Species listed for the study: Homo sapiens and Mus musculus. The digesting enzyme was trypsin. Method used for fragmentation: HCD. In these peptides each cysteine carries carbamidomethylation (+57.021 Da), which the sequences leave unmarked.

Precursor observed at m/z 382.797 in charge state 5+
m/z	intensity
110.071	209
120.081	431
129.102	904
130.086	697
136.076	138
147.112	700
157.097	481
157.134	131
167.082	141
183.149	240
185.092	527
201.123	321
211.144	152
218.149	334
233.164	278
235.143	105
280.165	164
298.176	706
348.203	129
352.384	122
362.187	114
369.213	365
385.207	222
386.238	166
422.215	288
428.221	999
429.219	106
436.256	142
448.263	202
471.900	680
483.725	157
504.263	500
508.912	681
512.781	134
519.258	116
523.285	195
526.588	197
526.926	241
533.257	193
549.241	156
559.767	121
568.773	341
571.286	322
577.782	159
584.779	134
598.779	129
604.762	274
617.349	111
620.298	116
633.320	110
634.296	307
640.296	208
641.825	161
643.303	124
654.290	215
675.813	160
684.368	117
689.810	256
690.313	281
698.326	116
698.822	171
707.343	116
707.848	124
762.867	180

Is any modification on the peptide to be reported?
No modifications to list.

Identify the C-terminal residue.
The residue is lysine (K).

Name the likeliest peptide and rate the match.
SPLAQMEEERREHVAK, 99%

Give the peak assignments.
110.07: immonium H; 129.10: y1-H2O; 130.09: y1-NH3; 147.11: y1; 157.10: a2; 167.08: b2-H2O; 183.15: int. PL-CO; 185.09: b2; 201.12: y2-NH3; 211.14: int. PL; 218.15: y2; 280.17: b3-H2O; 298.18: b3; 369.21: b4; 385.21: y9+++; 428.22: y10+++; 448.26: y7++; 471.90: y11+++; 512.78: y8++; 633.32: y10-NH3++; 641.83: y10++; 707.34: y11++; 707.85: y11++ 13C; 762.87: y12-NH3++

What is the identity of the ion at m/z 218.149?
m/z 218.149 is due to y2, that is, the last 2 residues (AK), charge 1+.

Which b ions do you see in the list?
b2, b3 and b4.

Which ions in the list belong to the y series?
y1, y2, y7, y8, y9, y10 and y11.